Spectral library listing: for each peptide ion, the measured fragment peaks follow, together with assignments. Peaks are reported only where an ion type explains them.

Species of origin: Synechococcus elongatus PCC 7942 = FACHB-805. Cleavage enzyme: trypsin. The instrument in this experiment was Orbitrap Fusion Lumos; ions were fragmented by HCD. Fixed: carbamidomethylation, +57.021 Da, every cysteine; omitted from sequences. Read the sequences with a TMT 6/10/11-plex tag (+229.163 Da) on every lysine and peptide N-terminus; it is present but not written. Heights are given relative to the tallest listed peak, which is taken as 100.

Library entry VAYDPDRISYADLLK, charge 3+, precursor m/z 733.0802
136.076	36	Y immonium
230.171	100	whole tag
301.244	14	a1
329.239	20	b1
376.276	37	y1
400.276	13	b2
489.362	11	y2
563.339	9	b3
602.445	22	y3
654.400	14	y9(2+)
678.367	91	b4
760.439	83	y11(2+)
798.397	15	b12(2+)
890.443	8	b6
935.001	8	y14(2+)
Assignment confidence: 0.99

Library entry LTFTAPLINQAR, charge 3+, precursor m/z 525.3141
112.087	9	R-17 immonium
120.081	47	F immonium
158.092	18	y1-17
175.119	35	y1
183.149	31	internal PL-28
211.144	19	internal PL
230.170	100	whole tag
343.255	16	b1
406.243	11	y7(2+)
444.303	39	b2
471.231	10	y4-17
488.258	36	y4
591.370	32	b3
601.342	54	y5
664.423	9	a4
674.409	29	b4-18
692.419	43	b4
714.428	36	y6
735.459	11	a5
745.442	11	b5-18
763.454	28	b5
811.478	66	y7
Assignment confidence: 0.99

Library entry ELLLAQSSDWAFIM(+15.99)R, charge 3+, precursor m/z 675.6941
120.081	14	F immonium
159.092	53	W immonium
175.119	17	y1
200.103	12	internal AQ
230.171	12	whole tag
359.213	17	b1
371.241	7	y3-64
435.239	7	y3
444.303	7	a2
472.297	43	b2
518.309	22	y4-64
557.387	8	a3
582.307	14	y4
585.382	100	b3
589.346	27	y5-64
653.344	17	y5
670.471	5	a4
698.466	79	b4
769.503	40	b5
775.426	21	y6-64
839.424	7	y6
890.453	12	y7-64
897.562	8	b6
977.484	14	y8-64
1064.517	18	y9-64
1128.514	5	y9
1186.653	9	b9
Assignment confidence: 0.99

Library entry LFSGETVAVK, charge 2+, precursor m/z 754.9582
120.081	4	F immonium
230.170	100	whole tag
315.260	29	a1
343.254	47	b1
376.276	43	y1
462.328	6	a2
475.344	21	y2
490.323	22	b2
546.381	27	y3
549.358	3	a3
577.356	11	b3
634.377	6	b4
645.450	9	y4
735.425	6	a5
745.954	8	precursor-18(2+)
746.441	4	precursor-17(2+)
746.504	11	y5
763.419	16	b5
864.467	20	b6
875.541	4	y6
932.562	12	y7
935.542	4	a7
963.535	19	b7
1019.594	16	y8
1034.572	22	b8
1133.640	13	b9
1166.661	22	y9
Assignment confidence: 0.99

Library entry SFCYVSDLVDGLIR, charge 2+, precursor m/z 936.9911
120.081	5	F immonium
136.076	6	Y immonium
158.092	4	y1-17
175.119	38	y1
230.170	43	whole tag
271.177	12	y2-17
286.140	4	internal DGL
288.203	4	y2
289.207	11	a1
317.202	25	b1
436.276	9	a2
458.309	100	y4
464.271	13	b2
556.310	4	y5-17
573.335	5	y5
596.307	9	a3
624.301	20	b3
672.404	4	y6
759.370	9	a4
785.488	30	y7
787.365	21	b4
886.433	16	b5
927.985	6	precursor-18(2+)
973.465	5	b6
987.548	13	y9
1086.615	11	y10
1088.492	29	b7
1201.576	10	b8
1249.680	9	y11
1300.644	4	b9
1409.708	9	y12
1415.672	14	b10
1472.696	6	b11
1556.775	8	y13
1557.783	8	y13 isotope
Assignment confidence: 0.99